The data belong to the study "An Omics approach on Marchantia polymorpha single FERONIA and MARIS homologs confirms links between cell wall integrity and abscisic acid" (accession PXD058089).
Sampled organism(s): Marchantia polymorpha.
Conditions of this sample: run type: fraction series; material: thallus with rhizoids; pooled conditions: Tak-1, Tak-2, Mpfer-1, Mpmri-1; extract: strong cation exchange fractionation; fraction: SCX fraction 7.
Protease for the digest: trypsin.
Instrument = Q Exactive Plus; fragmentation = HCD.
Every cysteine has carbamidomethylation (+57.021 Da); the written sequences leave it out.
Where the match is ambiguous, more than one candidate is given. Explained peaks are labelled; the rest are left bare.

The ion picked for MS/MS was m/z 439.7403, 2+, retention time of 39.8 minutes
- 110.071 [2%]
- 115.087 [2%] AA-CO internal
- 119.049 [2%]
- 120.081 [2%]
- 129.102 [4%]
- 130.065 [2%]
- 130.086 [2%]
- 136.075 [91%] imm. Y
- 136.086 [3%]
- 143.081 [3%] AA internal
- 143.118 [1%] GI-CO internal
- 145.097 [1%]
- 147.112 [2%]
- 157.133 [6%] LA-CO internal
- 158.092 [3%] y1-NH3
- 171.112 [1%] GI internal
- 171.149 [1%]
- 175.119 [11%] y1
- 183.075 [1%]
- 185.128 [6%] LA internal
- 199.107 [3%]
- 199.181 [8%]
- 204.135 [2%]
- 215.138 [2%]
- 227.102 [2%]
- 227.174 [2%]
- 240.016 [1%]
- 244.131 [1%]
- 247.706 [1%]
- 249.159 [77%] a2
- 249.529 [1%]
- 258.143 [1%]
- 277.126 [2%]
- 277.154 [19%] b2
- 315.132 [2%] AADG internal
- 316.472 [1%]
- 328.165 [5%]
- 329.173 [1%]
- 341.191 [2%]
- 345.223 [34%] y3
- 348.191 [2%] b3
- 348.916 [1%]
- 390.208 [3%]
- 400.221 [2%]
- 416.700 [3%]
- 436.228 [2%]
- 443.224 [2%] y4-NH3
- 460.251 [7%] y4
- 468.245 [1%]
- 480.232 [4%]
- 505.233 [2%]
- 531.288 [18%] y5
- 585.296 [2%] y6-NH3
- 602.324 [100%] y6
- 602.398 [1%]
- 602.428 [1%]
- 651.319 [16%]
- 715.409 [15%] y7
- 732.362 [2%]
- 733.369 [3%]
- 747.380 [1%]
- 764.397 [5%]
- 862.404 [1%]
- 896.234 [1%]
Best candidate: YLAADGIR
Confidence: near certain
Modified residues: none
Theoretical neutral mass: 877.4658 Da
Error: +0.3 ppm
Explained intensity: 79%
Backbone bonds with an ion: 6 of 7
Observed mass: 877.466 Da
Order not fixed by the main ion series: G6-I7